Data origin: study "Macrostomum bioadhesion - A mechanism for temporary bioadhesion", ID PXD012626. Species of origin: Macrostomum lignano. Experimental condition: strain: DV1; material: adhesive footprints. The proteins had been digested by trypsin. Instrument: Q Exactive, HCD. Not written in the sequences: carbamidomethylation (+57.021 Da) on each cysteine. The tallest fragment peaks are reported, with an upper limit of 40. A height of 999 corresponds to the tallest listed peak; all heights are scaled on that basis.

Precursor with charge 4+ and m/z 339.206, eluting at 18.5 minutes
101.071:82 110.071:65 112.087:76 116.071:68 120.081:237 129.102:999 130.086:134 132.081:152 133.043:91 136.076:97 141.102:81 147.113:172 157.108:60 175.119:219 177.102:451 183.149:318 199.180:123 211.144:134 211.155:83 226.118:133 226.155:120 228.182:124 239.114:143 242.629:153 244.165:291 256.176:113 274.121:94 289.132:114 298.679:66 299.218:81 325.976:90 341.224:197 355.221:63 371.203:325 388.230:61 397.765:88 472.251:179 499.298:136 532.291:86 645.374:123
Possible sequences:
1. RVDKPILCKPK 99%
Mods: only the fixed ones
Elemental formula: C60H108N18O15S
Monoisotopic mass: 1352.7962 Da
Intensity explained: 56%
Measured neutral mass: 1352.795 Da
Residues whose order the peaks leave open: R1-V2, C8-K9
Fragment matches:
147.113,y1
244.165,y2
532.291,y4
645.374,y5
256.176,b2
371.203,b3
499.298,b4
298.679,b5(2+)
355.221,b6(2+)
129.102,y1-H2O
130.086,y1-NH3
226.155,y2-H2O
120.081,b2-NH3(2+)
177.102,b3-H2O(2+)
228.182,a2
112.087,R-NH3 immonium
133.043,C(cam) immonium